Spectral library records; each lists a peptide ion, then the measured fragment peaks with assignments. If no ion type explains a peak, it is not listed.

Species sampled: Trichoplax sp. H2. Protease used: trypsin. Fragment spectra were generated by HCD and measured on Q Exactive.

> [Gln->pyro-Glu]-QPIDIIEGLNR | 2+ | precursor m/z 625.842
m=102.055;h=14.6 = Imm-E
m=175.119;h=23.8 = y1
m=437.204;h=100.0 = b4
m=459.270;h=45.0 = y4
m=588.305;h=24.4 = y5
m=701.389;h=29.5 = y6
Confidence in the match: 0.99

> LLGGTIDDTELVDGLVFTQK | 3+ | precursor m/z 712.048
m=147.113;h=23.9 = y1
m=197.128;h=10.2 = TI-H2O internal
m=199.180;h=55.5 = a2
m=201.123;h=38.3 = ID-CO internal
m=215.102;h=10.4 = VD internal
m=215.139;h=18.2 = TI internal
m=227.174;h=21.1 = b2
m=229.118;h=11.7 = ID internal
m=230.113;h=14.3 = TQ internal
m=257.159;h=13.1 = y2-H2O
m=258.143;h=27.3 = y2-NH3
m=272.123;h=13.4 = VDG internal
m=275.171;h=16.8 = y2
m=286.138;h=22.0 = DGL internal
m=376.219;h=56.2 = y3
m=385.209;h=15.2 = LVDG internal
m=442.265;h=10.0 = b5
m=505.279;h=17.4 = y4-H2O
m=523.286;h=70.7 = y4
m=537.339;h=9.1 = b6-H2O
m=622.355;h=55.8 = y5
m=792.459;h=51.2 = y7
m=868.442;h=9.3 = b9-H2O
m=907.485;h=100.0 = y8
m=997.480;h=40.9 = b10-H2O
m=1006.555;h=38.2 = y9
m=1015.490;h=43.8 = b10
m=1110.565;h=12.2 = b11-H2O
m=1119.636;h=9.8 = y10
m=1128.569;h=17.4 = b11
Confidence in the match: 0.99

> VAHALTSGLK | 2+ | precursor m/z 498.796
m=72.081;h=47.6 = Imm-V
m=74.061;h=15.5 = Imm-T
m=84.081;h=38.9 = Imm-K-NH3
m=86.097;h=93.8 = Imm-L/I
m=110.071;h=100.0 = Imm-H
m=129.102;h=50.8 = y1-H2O
m=130.086;h=29.3 = y1-NH3
m=143.117;h=23.7 = a2
m=147.113;h=54.6 = y1
m=171.076;h=17.0 = TS-H2O internal
m=171.113;h=6.5 = b2
m=181.108;h=13.5 = AH-CO internal
m=189.087;h=6.0 = TS internal
m=209.103;h=45.1 = AH internal
m=260.197;h=12.7 = y2
m=308.170;h=34.0 = b3
m=413.742;h=82.6 = y8 2+
m=449.260;h=27.2 = y9 2+
m=505.295;h=12.7 = y5
m=618.382;h=25.9 = y6
m=689.416;h=52.0 = y7
m=826.479;h=5.7 = y8
Confidence in the match: 0.99

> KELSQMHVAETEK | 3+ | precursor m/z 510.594
m=72.081;h=13.4 = Imm-V
m=74.061;h=5.5 = y1 2+
m=84.045;h=13.1 = Imm-E-H2O
m=84.081;h=96.1 = Imm-K-NH3
m=86.097;h=64.6 = Imm-L/I
m=101.071;h=7.0 = Imm-Q
m=101.108;h=3.3 = a1
m=102.055;h=9.9 = Imm-E
m=110.071;h=28.9 = Imm-H
m=129.102;h=100.0 = y1-H2O
m=130.086;h=22.7 = y1-NH3
m=147.112;h=27.1 = y1
m=240.134;h=5.1 = b2-H2O
m=241.116;h=6.3 = b2-NH3
m=258.145;h=5.5 = b2
m=577.280;h=7.0 = y5
m=580.271;h=5.7 = y10 2+
m=676.347;h=7.1 = y6
m=701.334;h=3.1 = y12 2+
Confidence in the match: 0.98